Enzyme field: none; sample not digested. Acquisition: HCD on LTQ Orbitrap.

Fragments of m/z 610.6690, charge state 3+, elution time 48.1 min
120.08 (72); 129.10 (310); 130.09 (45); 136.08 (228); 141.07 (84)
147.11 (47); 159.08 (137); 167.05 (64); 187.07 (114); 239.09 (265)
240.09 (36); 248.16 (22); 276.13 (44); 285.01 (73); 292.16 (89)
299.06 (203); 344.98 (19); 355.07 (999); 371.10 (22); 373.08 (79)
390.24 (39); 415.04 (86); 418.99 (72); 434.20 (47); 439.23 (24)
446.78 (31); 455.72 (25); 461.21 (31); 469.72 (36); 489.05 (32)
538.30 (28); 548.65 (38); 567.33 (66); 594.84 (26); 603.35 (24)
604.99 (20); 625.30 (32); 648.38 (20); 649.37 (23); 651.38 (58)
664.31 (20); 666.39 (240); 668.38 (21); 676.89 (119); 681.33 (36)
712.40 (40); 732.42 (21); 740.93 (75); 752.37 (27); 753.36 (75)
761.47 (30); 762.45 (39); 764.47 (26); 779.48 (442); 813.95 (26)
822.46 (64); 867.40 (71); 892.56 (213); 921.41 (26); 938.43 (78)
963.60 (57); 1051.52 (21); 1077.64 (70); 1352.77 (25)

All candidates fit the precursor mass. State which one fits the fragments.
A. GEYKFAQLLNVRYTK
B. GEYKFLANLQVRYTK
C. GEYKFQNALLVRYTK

The answer is GEYKFQNALLVRYTK, option C.

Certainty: 99%
Ions assigned: 779.48 (y6), 129.10 (y1-H2O), 666.39 (y5), 136.08 (immonium Y), 892.56 (y7), 159.08 (a2), 676.89 (y11++), 187.07 (b2), 292.16 (int YK), 938.43 (b8), 753.36 (b6), 740.93 (y12++), 120.08 (immonium F), 867.40 (b7), 1077.64 (y9), 567.33 (y4), 822.46 (y13++), 963.60 (y8), 147.11 (y1), 434.20 (b7++), 130.09 (y1-NH3), 276.13 (int FQ), 762.45 (y6-NH3), 390.24 (y6++), 548.65 (y13+++), 469.72 (b8++), 625.30 (b5), 461.21 (int FQNA), 446.78 (y7++), 761.47 (y6-H2O), 594.84 (y10-NH3++), 921.41 (b8-NH3), 813.95 (y13-NH3++), 1352.77 (y11), 439.23 (int YKF), 603.35 (y10++), 649.37 (y5-NH3), 248.16 (y2), 732.42 (y12-NH3++), 1051.52 (b9), 604.99 (parent-NH3+++), 648.38 (y5-H2O)